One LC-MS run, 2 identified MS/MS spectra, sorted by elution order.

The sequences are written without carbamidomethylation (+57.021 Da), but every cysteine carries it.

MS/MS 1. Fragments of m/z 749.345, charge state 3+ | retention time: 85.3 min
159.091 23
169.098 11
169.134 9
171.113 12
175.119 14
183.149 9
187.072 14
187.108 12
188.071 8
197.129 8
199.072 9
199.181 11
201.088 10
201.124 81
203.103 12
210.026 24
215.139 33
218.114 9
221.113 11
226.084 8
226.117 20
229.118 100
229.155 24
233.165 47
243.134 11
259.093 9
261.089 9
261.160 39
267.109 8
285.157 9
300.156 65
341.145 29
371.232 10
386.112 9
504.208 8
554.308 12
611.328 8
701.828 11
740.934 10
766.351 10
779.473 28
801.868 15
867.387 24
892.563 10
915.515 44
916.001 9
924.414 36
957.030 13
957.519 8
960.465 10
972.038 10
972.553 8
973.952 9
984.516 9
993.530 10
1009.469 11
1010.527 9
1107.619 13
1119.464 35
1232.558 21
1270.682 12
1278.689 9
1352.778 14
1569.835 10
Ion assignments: 867.387 = y(7), 1119.464 = y(9), 1232.558 = y(10), 701.828 = y(12)(2+), 766.351 = y(13)(2+), 801.868 = y(14)(2+), 924.414 = y(16)(2+), 973.952 = y(17)(2+), 1009.469 = y(18)(2+), 229.118 = b(2), 300.156 = b(3), 259.093 = y(2)-H2O, 201.124 = a(2), 285.157 = int. AVN
Proposed sequence: VEAVNMAEGIIHDTETKMEE
Certainty: highly likely
Molecular formula: C93H152N24O36S2 | Source protein: Stress-70 protein, mitochondrial (HSPA9, P38646) | Neutral mass: 2245.013 Da

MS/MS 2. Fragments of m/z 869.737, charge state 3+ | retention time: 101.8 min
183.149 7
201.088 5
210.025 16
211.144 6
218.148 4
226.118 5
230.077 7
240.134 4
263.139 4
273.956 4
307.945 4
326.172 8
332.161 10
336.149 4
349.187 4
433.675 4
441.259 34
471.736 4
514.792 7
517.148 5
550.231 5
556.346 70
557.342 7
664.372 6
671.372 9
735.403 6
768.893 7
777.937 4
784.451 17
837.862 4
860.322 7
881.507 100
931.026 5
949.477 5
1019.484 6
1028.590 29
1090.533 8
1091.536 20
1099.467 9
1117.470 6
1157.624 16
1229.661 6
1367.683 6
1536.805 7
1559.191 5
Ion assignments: 218.148 = y(2), 556.346 = y(5), 671.372 = y(6), 784.451 = y(7), 881.507 = y(8), 441.259 = y(8)(2+), 1028.590 = y(9), 514.792 = y(9)(2+), 1157.624 = y(10), 230.077 = b(2), 517.148 = b(5), 860.322 = b(8), 1117.470 = b(11), 1099.467 = b(11)-H2O, 183.149 = int. PL-CO, 201.088 = int. AE, 211.144 = int. PL, 226.118 = int. PQ, 326.172 = int. PLD
Proposed sequence: NDDGDLTELGSMMAEFPLDPQLAK
Certainty: highly likely
Molecular formula: C111H175N27O41S2 | Source protein: ATP-dependent RNA helicase DHX15 (DHX15, O43143) | Neutral mass: 2606.189 Da

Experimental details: The sample was sourced from Homo sapiens. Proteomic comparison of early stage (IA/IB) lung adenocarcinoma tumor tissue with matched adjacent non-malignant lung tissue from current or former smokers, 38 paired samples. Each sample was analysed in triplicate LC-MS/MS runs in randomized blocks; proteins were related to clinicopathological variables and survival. Experimental condition: material: lung tissue; clinical group: lung adenocarcinoma tumor; method: nanoLC-MS/MS, Q Exactive Plus, data-dependent, label-free. Fragment ions were generated by HCD.